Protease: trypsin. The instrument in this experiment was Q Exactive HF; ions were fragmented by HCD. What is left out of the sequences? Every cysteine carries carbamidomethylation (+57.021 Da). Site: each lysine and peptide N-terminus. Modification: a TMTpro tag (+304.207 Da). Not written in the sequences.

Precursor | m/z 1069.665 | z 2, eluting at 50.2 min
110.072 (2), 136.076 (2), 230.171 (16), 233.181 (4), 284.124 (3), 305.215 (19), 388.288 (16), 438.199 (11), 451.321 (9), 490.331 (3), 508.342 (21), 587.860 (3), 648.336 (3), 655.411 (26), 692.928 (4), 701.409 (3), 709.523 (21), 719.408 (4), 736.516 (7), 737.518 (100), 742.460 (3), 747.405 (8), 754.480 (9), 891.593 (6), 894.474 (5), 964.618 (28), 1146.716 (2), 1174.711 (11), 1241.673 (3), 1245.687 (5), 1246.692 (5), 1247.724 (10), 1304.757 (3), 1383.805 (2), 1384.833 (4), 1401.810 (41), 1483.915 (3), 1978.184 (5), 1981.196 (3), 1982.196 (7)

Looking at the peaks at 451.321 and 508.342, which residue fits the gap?
The gap comes to 57.021. The residue that fits is glycine (G), residue mass 57.021.

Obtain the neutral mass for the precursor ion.
From (m/z − 1.00728) × 2 we get 2137.315 Da.

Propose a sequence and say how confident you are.
KPGPGEPLVFGK (confidence 0.99)

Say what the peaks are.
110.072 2 ?
136.076 2 ?
230.171 16 ?
233.181 4 ?
284.124 3 PGE internal
305.215 19 tag ion
388.288 16 ?
438.199 11 PGPGE internal
451.321 9 y1
490.331 3 y2-H2O
508.342 21 y2
587.860 3 b6²⁺
648.336 3 ?
655.411 26 y3
692.928 4 b8²⁺
701.409 3 y11²⁺
709.523 21 a1
719.408 4 ?
736.516 7 ?
737.518 100 b1
742.460 3 b9²⁺
747.405 8 ?
754.480 9 y4
891.593 6 b3
894.474 5 ?
964.618 28 y6
1146.716 2 a6
1174.711 11 b6
1241.673 3 ?
1245.687 5 ?
1246.692 5 ?
1247.724 10 y9
1304.757 3 y10
1383.805 2 y11-H2O
1384.833 4 ?
1401.810 41 y11
1483.915 3 b9
1978.184 5 ?
1981.196 3 ?
1982.196 7 ?

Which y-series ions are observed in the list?
y1, y2, y3, y4, y6, y9, y10 and y11.

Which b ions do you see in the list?
b1, b3, b6, b8 and b9.

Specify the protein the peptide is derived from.
Branched-chain-amino-acid aminotransferase, mitochondrial (BCAT2, O15382), residues 48 to 59.